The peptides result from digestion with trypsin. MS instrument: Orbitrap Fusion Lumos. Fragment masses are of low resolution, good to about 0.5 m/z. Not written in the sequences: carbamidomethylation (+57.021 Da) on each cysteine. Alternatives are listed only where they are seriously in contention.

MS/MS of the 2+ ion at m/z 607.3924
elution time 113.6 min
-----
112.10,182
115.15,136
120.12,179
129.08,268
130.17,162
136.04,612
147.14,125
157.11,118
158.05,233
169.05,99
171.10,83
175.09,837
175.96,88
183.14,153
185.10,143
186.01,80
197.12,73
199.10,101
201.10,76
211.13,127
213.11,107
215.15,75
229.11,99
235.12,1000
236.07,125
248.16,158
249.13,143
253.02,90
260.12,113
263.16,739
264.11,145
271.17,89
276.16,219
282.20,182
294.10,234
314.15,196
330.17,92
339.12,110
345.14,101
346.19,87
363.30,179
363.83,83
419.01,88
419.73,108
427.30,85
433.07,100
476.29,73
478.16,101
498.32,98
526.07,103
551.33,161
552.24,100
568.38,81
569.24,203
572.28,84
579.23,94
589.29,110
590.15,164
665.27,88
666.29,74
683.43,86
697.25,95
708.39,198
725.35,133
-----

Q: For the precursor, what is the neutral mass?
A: 1212.770 Da, where the mass equals 2 times (m/z − 1.00728).

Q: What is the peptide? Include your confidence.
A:
- YVILPLALRR, 0.99

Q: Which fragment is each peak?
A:
y(1)-H2O	157.11
y(1)	175.09
a(2)	235.12
b(2)	263.16
y(3)-NH3	427.30
y(8)^2	476.29
y(4)-NH3	498.32
y(9)^2	526.07
b(5)-H2O	568.38
y(6)	725.35

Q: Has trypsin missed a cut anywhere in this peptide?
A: missed=1; after R9.

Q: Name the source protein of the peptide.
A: Glutamine transport system permease protein GlnP (glnP, P0AEQ8), residues 137 to 146.

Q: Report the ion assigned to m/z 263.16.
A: m/z 263.16 is labelled b(2), which refers to the first 2 residues (YV), charge 1+.